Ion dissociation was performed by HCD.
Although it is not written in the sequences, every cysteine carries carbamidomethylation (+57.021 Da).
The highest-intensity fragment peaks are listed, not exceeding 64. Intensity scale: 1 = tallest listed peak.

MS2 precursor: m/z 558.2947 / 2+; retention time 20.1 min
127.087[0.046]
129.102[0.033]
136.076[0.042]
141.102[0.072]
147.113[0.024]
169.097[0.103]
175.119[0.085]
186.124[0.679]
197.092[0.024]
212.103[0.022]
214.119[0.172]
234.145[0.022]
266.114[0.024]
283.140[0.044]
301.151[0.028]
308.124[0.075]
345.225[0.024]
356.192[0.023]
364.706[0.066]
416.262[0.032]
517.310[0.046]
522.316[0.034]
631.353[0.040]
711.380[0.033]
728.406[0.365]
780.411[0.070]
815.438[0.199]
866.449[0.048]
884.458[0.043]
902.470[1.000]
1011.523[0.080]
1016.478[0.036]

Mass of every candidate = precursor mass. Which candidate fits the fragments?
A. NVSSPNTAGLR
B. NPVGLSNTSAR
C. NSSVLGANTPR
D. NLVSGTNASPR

NVSSPNTAGLR, listed as A. Matched b and y ions stand at 11 for A, 2 for B, 3 for C and 1 for D.

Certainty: very strong
Fragment ions: 175.119 -> y1; 186.124 -> a2; 197.092 -> b2-NH3; 212.103 -> internal PN; 214.119 -> b2; 283.140 -> b3-H2O; 301.151 -> b3; 345.225 -> y3; 356.192 -> y7-NH3++; 364.706 -> y7++; 416.262 -> y4; 517.310 -> y5; 631.353 -> y6; 711.380 -> y7-NH3; 728.406 -> y7; 815.438 -> y8; 884.458 -> y9-H2O; 902.470 -> y9